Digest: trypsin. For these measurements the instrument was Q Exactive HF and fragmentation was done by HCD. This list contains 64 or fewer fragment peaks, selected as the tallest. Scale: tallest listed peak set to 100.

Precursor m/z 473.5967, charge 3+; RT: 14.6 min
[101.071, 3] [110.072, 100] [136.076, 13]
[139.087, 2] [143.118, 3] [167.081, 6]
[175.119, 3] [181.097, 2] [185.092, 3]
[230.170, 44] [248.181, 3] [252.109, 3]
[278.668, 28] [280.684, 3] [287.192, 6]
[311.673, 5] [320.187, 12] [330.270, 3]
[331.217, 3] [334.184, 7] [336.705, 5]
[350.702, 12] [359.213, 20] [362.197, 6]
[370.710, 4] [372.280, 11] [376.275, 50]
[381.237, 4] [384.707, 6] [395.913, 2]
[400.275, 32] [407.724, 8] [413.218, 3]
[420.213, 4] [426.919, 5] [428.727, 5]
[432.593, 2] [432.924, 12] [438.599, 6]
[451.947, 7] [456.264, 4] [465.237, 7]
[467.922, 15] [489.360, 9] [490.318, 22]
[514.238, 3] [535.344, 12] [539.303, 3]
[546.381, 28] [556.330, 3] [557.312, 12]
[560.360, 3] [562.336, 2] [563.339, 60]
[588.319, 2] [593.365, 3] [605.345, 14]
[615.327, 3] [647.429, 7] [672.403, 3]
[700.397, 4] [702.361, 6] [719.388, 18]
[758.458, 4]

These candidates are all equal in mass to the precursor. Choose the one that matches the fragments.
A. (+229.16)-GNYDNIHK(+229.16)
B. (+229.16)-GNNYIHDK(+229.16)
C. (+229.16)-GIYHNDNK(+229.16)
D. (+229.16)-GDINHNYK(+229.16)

C.

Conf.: confident
Annotation: 110.072: imm(H) | 136.076: imm(Y) | 230.170: cleaved tag | 252.109: int. HN | 287.192: b1 | 350.702: b4^2+ | 372.280: a2 | 376.275: y1 | 400.275: b2 | 407.724: b5^2+ | 420.213: y5-NH3^2+ | 428.727: y5^2+ | 465.237: b6^2+ | 467.922: precursor-NH3^3+ | 490.318: y2 | 535.344: a3 | 563.339: b3 | 588.319: y3-NH3 | 605.345: y3 | 672.403: a4 | 700.397: b4 | 702.361: y4-NH3 | 719.388: y4